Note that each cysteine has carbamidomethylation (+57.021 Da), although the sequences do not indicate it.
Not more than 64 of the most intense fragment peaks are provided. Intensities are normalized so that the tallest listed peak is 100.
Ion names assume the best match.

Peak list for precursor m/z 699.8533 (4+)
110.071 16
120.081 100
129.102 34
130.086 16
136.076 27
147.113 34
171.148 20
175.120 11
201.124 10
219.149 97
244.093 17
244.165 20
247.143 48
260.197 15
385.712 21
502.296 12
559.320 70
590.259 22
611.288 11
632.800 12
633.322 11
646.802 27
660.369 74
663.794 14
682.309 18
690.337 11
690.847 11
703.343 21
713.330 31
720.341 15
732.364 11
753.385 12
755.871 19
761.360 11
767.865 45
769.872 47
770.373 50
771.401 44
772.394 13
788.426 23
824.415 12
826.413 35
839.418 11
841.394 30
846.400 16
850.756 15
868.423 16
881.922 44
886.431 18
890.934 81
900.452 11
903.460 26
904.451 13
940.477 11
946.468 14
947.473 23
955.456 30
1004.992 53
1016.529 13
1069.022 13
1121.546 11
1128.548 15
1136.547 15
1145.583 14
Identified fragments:
110.071	imm H
120.081	imm F
129.102	y1-H2O
130.086	y1-NH3
147.113	y1
219.149	a2
244.093	NE internal
247.143	b2
260.197	y2
385.712	y7-H2O²⁺
502.296	y4
559.320	y5
660.369	y6
713.330	b12²⁺
761.360	b13-NH3²⁺
769.872	b13²⁺
770.373	b13²⁺ 13C
771.401	y7-NH3
788.426	y7
826.413	b14²⁺
846.400	b22³⁺
850.756	y22³⁺
881.922	b15-H2O²⁺
886.431	y8-NH3
890.934	b15²⁺
903.460	y8
947.473	b16²⁺
1004.992	b17²⁺
1016.529	y9
1069.022	b18²⁺
1128.548	y10-NH3
1145.583	y10
Call: VFANEVNDHRDQIIELDQTGNQLK
Chance of being right: 99%
Not ruled out: nothing close
Monoisotopic mass: 2795.3838 Da
Precursor error: +0.1 ppm
Explained intensity: 68%
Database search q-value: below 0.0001
Residues the ladder does not order: V1-F2, A3-Q12, N21-Q22

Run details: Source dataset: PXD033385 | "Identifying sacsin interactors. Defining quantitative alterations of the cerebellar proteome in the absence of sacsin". Organisms in this study: Homo sapiens and Mus musculus. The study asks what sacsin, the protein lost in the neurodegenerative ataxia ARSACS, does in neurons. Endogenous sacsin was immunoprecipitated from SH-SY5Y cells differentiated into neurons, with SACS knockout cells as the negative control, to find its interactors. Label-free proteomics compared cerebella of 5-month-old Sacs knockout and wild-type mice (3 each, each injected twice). Experimental condition: strain: C57BL/6; material: cerebellum; genotype: wild type; extract: whole tissue lysate (8 M urea); method: Orbitrap Exploris 480. Digestion was done with trypsin. Peptide fragmentation: HCD.